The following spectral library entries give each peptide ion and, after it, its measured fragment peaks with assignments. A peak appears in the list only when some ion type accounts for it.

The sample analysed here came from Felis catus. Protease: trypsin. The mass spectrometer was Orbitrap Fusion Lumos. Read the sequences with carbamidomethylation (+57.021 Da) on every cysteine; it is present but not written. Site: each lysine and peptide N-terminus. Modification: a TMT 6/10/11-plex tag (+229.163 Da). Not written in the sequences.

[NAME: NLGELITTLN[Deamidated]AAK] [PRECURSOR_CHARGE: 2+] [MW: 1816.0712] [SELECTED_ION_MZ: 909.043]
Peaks
230.169/683 <tag ion>
316.217/68 <a1>
344.212/397 <b1>
376.275/411 <y1>
429.301/92 <a2>
447.311/250 <y2>
457.296/159 <b2>
514.318/84 <b3>
518.349/1000 <y3>
615.363/121 <y4-H2O>
633.376/383 <y4>
643.359/501 <b4>
746.459/145 <y5>
756.442/475 <b5>
841.527/66 <a6>
847.504/86 <y6>
869.527/426 <b6>
900.027/77 <prec-H2O++>
948.554/227 <y7>
970.572/179 <b7>
1053.617/90 <b8-H2O>
1061.644/80 <y8>
1071.619/89 <b8>
1174.724/72 <y9>
1299.731/216 <b10>
1360.790/110 <y11>
Est. probability: 99%

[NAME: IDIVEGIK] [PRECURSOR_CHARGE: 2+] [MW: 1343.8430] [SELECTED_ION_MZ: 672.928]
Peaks
230.169/928 <tag ion>
315.258/241 <a1>
343.253/300 <b1>
376.275/567 <y1>
458.280/1000 <b2>
489.359/104 <y2>
543.369/96 <a3>
546.380/496 <y3>
571.364/406 <b3>
642.437/173 <a4>
657.414/53 <y4-H2O>
663.923/84 <prec-H2O++>
670.432/372 <b4>
675.422/363 <y4>
774.489/401 <y5>
799.473/340 <b5>
856.493/260 <b6>
887.572/503 <y6>
941.580/69 <a7>
969.577/248 <b7>
1002.598/477 <y7>
Est. probability: 99%

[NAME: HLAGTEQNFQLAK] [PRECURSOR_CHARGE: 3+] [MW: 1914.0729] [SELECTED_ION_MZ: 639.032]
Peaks
101.070/124 <imm. Q>
120.080/174 <imm. F>
230.169/338 <tag ion>
242.149/338 <int. QL>
304.688/118 <b4++>
346.207/218 <b5-H2O++>
355.212/110 <b5++>
367.227/253 <b1>
376.274/569 <y1>
410.728/126 <b6-H2O++>
419.733/205 <b6++>
447.311/1000 <y2>
474.756/107 <b7-H2O++>
480.312/276 <b2>
483.763/343 <b7++>
532.271/126 <b8-NH3++>
540.783/341 <b8++>
551.348/360 <b3>
560.395/893 <y3>
608.369/189 <b4>
614.318/216 <b9++>
671.429/141 <y4-NH3>
688.453/412 <y4>
691.408/128 <b5-H2O>
709.420/247 <b5>
710.434/95 <b5 iso1>
835.520/148 <y5>
966.516/212 <b7>
1080.556/163 <b8>
Est. probability: 99%

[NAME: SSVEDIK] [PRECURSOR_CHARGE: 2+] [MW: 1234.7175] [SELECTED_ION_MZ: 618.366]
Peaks
230.169/658 <tag ion>
289.206/87 <a1>
317.201/139 <b1>
376.275/367 <y1>
404.232/127 <b2>
475.304/59 <a3>
489.358/689 <y2>
503.301/121 <b3>
604.385/156 <y3>
609.358/338 <prec-H2O++>
632.343/204 <b4>
733.426/203 <y4>
747.370/1000 <b5>
832.490/115 <y5>
860.454/159 <b6>
919.525/218 <y6>
Est. probability: 99%